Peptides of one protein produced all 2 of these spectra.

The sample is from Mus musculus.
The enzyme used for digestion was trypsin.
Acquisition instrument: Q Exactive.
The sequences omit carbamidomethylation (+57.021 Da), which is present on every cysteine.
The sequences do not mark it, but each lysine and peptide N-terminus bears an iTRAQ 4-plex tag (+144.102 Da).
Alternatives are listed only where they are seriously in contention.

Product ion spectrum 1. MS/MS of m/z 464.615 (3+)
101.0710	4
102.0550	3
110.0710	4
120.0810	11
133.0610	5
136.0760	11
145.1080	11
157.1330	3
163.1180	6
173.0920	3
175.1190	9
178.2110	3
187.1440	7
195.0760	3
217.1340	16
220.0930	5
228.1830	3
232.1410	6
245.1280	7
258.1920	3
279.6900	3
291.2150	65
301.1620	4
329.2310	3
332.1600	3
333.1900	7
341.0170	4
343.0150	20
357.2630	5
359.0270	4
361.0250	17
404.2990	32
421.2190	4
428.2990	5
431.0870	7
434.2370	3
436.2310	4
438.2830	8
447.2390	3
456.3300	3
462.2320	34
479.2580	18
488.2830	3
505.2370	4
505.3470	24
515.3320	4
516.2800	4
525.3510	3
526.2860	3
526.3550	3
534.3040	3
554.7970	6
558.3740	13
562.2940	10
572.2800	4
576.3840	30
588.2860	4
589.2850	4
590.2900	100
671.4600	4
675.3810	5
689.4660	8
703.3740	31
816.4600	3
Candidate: STEQILATLK
Estimated confidence: secure, 99%
Labelled peaks: 101.0710 is immonium Q | 102.0550 is immonium E | 145.1080 is tag ion | 173.0920 is AT internal | 232.1410 is b1 | 279.6900 is y4-H2O++ | 291.2150 is y1 | 333.1900 is b2 | 404.2990 is y2 | 434.2370 is a3 | 462.2320 is b3 | 505.3470 is y3 | 558.3740 is y4-H2O | 562.2940 is a4 | 572.2800 is b4-H2O | 576.3840 is y4 | 590.2900 is b4 | 671.4600 is y5-H2O | 675.3810 is a5 | 689.4660 is y5 | 703.3740 is b5 | 816.4600 is b6

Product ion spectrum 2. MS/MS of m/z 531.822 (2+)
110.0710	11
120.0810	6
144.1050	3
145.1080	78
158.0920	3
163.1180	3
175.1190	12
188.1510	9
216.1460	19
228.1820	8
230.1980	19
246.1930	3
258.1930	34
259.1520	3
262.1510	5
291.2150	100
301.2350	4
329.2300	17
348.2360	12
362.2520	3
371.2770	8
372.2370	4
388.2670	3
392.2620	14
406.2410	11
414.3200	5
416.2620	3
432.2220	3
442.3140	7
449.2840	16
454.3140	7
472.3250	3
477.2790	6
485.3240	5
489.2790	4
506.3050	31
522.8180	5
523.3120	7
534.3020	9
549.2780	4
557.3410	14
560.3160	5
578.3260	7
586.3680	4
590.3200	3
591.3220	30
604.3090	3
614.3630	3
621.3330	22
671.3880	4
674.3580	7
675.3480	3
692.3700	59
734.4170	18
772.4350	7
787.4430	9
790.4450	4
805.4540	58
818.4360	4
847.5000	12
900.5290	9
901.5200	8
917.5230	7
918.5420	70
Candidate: ILTGGADK
Estimated confidence: probable, 95%
Labelled peaks: 145.1080 is tag ion | 230.1980 is a1 | 258.1930 is b1 | 291.2150 is y1 | 371.2770 is b2 | 406.2410 is y2 | 454.3140 is b3-H2O | 472.3250 is b3 | 477.2790 is y3 | 522.8180 is p-H2O++ | 523.3120 is p-NH3++ | 534.3020 is y4 | 586.3680 is b5 | 591.3220 is y5 | 674.3580 is y6-H2O | 675.3480 is y6-NH3 | 692.3700 is y6 | 772.4350 is b7 | 787.4430 is y7-H2O | 805.4540 is y7

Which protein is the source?
Pre-mRNA-processing factor 19 (Prpf19, Q99KP6).

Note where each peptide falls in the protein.
ILTGGADK (237-244), STEQILATLK (252-261).

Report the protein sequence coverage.
4% of the sequence (18 out of 504 residues).